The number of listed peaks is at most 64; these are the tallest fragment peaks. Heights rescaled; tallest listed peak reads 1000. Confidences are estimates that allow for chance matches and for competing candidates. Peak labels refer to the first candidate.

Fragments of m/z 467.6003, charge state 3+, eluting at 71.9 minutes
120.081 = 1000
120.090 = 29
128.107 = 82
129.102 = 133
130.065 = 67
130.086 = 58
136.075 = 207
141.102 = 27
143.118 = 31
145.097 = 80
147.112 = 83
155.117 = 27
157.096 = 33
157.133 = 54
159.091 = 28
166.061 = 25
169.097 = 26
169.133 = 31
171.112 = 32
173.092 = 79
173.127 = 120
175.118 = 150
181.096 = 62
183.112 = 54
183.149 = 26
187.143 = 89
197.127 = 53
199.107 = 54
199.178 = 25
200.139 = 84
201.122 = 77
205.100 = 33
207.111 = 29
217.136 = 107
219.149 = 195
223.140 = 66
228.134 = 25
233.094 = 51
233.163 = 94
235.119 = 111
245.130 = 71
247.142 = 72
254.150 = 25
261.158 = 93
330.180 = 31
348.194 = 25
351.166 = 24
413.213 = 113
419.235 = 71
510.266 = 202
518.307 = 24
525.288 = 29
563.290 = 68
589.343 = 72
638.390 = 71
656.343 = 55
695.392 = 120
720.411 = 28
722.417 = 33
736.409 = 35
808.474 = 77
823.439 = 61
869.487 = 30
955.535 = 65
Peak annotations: 120.081 [immonium F], 129.102 [y1-H2O], 130.086 [y1-NH3], 147.112 [y1], 207.111 [y3++], 219.149 [a2], 247.142 [b2], 330.180 [b3-H2O], 348.194 [b3], 413.213 [y3], 510.266 [y4], 518.307 [y9-H2O++], 722.417 [y6], 869.487 [y7]
Possible identities:
1. FVTAIFVLPHEK | high
Mods: none; Molecular formula: C69H105N15O16; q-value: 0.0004; Order taken from the database: F1-V2, A4-I5, V7-L8, H10-E11

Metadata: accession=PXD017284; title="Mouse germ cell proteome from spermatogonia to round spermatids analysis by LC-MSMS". Taxonomy: Mus musculus. The sample: material: male germ cells; fraction: fraction 5. Enzymatic digestion was performed using trypsin. Setup: Q Exactive HF, HCD.